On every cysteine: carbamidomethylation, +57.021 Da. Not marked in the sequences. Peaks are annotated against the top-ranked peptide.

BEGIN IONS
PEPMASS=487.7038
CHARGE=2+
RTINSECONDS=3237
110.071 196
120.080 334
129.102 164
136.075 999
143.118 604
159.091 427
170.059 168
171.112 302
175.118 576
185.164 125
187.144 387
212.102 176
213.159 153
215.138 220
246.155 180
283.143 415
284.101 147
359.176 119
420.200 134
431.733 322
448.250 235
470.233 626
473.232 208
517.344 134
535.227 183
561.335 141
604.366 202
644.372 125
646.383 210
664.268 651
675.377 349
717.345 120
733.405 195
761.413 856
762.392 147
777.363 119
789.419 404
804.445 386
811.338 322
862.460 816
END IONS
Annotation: y1 +R 175.118 | y3 +MN 420.200 | y4 +D 535.227 | y5 +E 664.268 | y6 +F 811.338 | a2 283.143 | F immonium 120.080 | Y immonium 136.075
Peptide matches:
1. YFEDMNR	0.99
Formula: C42H59N11O14S; Theoretical neutral mass: 973.3964 Da; Error: -3.4 ppm; Share of listed intensity explained: 29%
Likely co-fragmented peptide: WNNLSVSR (2+), giving y4 448.250 | y5 561.335 | y6 675.377 | y7 789.419

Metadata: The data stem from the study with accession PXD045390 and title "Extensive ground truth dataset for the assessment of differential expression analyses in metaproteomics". Digested with trypsin. Tandem mass spectra were obtained on Orbitrap Exploris 480 by means of HCD fragmentation.